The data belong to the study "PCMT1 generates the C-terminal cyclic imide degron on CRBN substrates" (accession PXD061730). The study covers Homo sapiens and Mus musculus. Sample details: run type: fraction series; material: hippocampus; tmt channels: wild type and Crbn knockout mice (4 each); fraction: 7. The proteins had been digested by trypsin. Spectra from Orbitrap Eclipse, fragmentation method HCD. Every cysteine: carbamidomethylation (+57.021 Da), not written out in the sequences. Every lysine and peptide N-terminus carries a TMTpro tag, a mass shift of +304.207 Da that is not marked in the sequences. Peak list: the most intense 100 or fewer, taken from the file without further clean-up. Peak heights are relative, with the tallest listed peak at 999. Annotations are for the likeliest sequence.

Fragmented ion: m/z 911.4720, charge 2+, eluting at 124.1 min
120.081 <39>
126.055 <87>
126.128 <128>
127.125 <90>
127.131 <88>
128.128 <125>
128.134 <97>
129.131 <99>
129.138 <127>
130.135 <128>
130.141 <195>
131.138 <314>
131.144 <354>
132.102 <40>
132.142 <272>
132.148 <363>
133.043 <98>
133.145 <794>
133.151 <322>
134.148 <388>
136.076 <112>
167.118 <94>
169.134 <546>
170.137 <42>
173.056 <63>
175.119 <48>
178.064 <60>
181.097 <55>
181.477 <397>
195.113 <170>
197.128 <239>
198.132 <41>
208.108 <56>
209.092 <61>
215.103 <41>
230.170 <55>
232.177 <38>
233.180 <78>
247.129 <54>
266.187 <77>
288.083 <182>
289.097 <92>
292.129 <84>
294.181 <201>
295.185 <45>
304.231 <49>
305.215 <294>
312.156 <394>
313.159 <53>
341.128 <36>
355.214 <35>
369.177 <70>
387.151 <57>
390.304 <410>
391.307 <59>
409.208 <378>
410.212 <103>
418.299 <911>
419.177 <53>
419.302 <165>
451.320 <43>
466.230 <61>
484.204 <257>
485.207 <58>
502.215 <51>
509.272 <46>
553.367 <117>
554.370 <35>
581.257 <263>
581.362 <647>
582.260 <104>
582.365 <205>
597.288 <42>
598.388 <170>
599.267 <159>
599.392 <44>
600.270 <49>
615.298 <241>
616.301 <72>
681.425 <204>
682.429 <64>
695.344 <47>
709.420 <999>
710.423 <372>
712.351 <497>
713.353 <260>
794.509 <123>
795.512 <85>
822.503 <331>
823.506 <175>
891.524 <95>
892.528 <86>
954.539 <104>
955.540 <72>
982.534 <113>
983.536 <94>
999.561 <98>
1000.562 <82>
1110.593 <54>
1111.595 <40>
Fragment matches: 126.128 = reporter ion, 127.125 = reporter ion, 127.131 = reporter ion, 128.128 = reporter ion, 128.134 = reporter ion, 129.131 = reporter ion, 129.138 = reporter ion, 130.135 = reporter ion, 130.141 = reporter ion, 131.138 = reporter ion, 131.144 = reporter ion, 132.142 = reporter ion, 132.148 = reporter ion, 133.043 = imm C(cam), 133.145 = reporter ion, 133.151 = reporter ion, 134.148 = reporter ion, 136.076 = imm Y, 167.118 = PP-CO internal, 169.134 = PV-CO internal, 170.137 = PV-CO internal+i, 173.056 = DG internal, 195.113 = PP internal, 197.128 = PV internal, 198.132 = PV internal+i, 215.103 = VD internal, 247.129 = y2, 288.083 = DGD internal, 289.097 = CQ internal, 292.129 = YQ internal, 294.181 = PPV internal, 295.185 = PPV internal+i, 305.215 = intact tag, 312.156 = PVD internal, 313.159 = PVD internal+i, 369.177 = PVDG internal, 387.151 = VDGD internal, 390.304 = a1, 391.307 = a1+i, 409.208 = PPVD internal, 410.212 = PPVD internal+i, 418.299 = b1, 419.177 = y4, 419.302 = b1+i, 466.230 = PPVDG internal, 484.204 = PVDGD internal, 485.207 = PVDGD internal+i, 553.367 = a2, 554.370 = a2+i, 581.257 = PPVDGD internal, 581.362 = b2, 582.260 = PPVDGD internal+i, 582.365 = b2+i, 597.288 = y6-H2O, 615.298 = y6, 616.301 = y6+i, 681.425 = a3, 682.429 = a3+i, 709.420 = b3, 710.423 = b3+i, 712.351 = y7, 713.353 = y7+i, 794.509 = a4, 795.512 = a4+i, 822.503 = b4, 823.506 = b4+i, 954.539 = a5, 955.540 = a5+i, 982.534 = b5, 983.536 = b5+i, 1110.593 = b6, 1111.595 = b6+i
Top candidate: LYQLCQPPVDGDL
Estimated probability: 99%
Modified residues: only the fixed ones; Theoretical neutral mass: 1820.9303 Da; Precursor mass error: -0.5 ppm; Protein match: Phosphatidylinositol 3,4,5-trisphosphate-dependent Rac exchanger 1 protein (Prex1, Q69ZK0); Protein's organism: Mus musculus; Measured neutral mass: 1820.929 Da